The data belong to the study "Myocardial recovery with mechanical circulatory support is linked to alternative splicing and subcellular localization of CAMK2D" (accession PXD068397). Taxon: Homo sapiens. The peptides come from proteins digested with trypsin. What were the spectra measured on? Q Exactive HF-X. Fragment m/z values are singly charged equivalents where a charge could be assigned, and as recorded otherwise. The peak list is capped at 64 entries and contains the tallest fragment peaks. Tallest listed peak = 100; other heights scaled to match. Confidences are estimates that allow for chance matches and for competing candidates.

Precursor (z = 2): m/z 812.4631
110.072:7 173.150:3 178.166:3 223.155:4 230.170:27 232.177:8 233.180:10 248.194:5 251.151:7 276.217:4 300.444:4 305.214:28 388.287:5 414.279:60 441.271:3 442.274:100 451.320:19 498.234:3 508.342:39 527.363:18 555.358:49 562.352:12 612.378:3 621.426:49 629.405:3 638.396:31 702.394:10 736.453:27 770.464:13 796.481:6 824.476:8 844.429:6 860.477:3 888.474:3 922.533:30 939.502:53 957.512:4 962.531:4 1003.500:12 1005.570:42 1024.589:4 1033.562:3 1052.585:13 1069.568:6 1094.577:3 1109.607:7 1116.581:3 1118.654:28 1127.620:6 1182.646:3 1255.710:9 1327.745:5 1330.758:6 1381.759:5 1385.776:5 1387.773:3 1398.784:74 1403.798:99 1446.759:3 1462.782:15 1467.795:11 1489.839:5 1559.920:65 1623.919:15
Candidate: (+304.21)-HLM(+15.99)WDLGK(+304.21)
How sure: firm, 99%
Alternative assignments: none in contention
Modifications: a TMTpro tag on the N-terminus, oxidation on M3 and a TMTpro tag on K8; Elemental formula: C62[13C]14H120N14[15N]4O18S; From protein: Succinate dehydrogenase cytochrome b560 subunit, mitochondrial (SDHC, Q99643); Position in protein: 134-141; Taxon: Homo sapiens; Observed mass: 1622.912 Da
What each peak is: {"b1": 442.274, "a1": 414.279, "b5-CH4SO": 939.502, "y3": 621.426, "b2": 555.358, "y6-CH4SO": 1005.570, "y2": 508.342, "b3-CH4SO": 638.396, "y5": 922.533, "y7-CH4SO": 1118.654, "tag ion": 305.214, "y4": 736.453, "y1": 451.320, "a2": 527.363, "precursor": 1623.919, "b6-CH4SO": 1052.585, "b5": 1003.500, "b3": 702.394, "b4-CH4SO": 824.476, "Imm-H": 110.072, "b7-CH4SO": 1109.607, "y6": 1069.568, "b4": 888.474, "y7": 1182.646, "a4": 860.477, "b6": 1116.581}